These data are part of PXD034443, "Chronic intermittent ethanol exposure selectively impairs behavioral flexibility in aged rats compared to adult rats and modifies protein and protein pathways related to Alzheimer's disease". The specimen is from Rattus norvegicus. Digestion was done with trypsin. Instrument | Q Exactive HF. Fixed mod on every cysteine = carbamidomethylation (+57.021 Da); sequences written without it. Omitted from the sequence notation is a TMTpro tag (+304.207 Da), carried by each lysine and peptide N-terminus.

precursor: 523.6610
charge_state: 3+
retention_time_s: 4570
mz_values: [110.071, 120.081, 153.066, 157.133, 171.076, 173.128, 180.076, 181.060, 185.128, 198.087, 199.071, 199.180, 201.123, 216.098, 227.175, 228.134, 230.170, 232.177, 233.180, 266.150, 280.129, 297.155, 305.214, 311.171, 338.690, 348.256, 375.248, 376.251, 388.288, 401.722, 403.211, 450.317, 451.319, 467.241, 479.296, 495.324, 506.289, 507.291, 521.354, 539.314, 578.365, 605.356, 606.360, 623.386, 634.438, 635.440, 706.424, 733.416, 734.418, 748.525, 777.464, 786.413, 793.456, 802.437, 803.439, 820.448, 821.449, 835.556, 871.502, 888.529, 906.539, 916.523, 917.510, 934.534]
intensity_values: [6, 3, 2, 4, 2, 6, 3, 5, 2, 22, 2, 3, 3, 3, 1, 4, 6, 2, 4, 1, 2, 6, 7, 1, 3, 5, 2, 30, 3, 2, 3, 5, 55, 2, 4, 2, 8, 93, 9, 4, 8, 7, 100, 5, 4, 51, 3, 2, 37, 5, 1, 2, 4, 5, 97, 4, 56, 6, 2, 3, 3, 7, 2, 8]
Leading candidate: AMVQSLLAK (prob. 99%)
Mods: only the fixed ones
Chemical formula: C58[13C]14H127N13[15N]4O18S
Error: -0.3 ppm
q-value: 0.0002
From protein: ADP-ribosylhydrolase ARH3 (Adprs, F7FP45)
Residues: 90-98
Protein's organism: Rattus norvegicus
Stretches of unproven order: L7-A8
Fragment ions:
- 451.319: y1
- 635.440: y3
- 748.525: y4
- 835.556: y5
- 376.251: b1
- 507.291: b2
- 606.360: b3
- 734.418: b4
- 821.449: b5
- 934.534: b6
- 803.439: b5-H2O
- 916.523: b6-H2O
- 917.510: b6-NH3
- 348.256: a1
- 479.296: a2
- 578.365: a3
- 706.424: a4
- 793.456: a5
- 906.539: a6
- 157.133: int(LA-CO)
- 173.128: int(SL-CO)
- 185.128: int(LA)
- 198.087: int(QS-H2O)
- 199.180: int(LL-CO)
- 201.123: int(SL)
- 216.098: int(QS)
- 227.175: int(LL)
- 228.134: int(VQ)
- 305.214: tag ion